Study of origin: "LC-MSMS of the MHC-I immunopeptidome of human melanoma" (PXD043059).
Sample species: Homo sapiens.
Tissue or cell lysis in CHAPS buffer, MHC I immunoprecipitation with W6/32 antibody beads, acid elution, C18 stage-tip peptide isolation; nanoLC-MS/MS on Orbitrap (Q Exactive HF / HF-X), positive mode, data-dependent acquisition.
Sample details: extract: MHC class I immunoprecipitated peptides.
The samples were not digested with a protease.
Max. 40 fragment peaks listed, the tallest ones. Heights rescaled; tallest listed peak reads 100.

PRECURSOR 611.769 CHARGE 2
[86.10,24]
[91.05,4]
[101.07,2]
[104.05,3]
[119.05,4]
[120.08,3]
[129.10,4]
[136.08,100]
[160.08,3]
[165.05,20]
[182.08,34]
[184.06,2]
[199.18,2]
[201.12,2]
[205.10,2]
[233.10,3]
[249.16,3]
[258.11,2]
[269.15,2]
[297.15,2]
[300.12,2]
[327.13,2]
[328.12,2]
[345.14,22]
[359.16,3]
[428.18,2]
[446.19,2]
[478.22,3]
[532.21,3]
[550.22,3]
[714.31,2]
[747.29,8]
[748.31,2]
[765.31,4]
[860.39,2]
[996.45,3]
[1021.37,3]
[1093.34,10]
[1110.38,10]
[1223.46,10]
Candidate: MTSTEQSLYY, 99%
Mods: none | Elemental formula: C53H79N11O20S | Backbone bonds with an ion: 4 of 9 | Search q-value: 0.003 | Protein: Protein GREB1 (GREB1, Q4ZG55) | Residues: 1303-1312 | Protein's organism: Homo sapiens | Observed mass: 1221.523 Da | Order not fixed by the main ion series: M1-T2, S3-S7
Peak annotations:
y1	182.08
y2	345.14
b2	233.10
b7	765.31
b5-H2O	532.21
b7-H2O	747.29
b8-H2O	860.39
a2	205.10
internal-SL	201.12
internal-EQ	258.11
internal-TEQ	359.16
internal-STEQ	446.19
L/I immonium	86.10
Q immonium	101.07
M immonium	104.05
Y immonium	136.08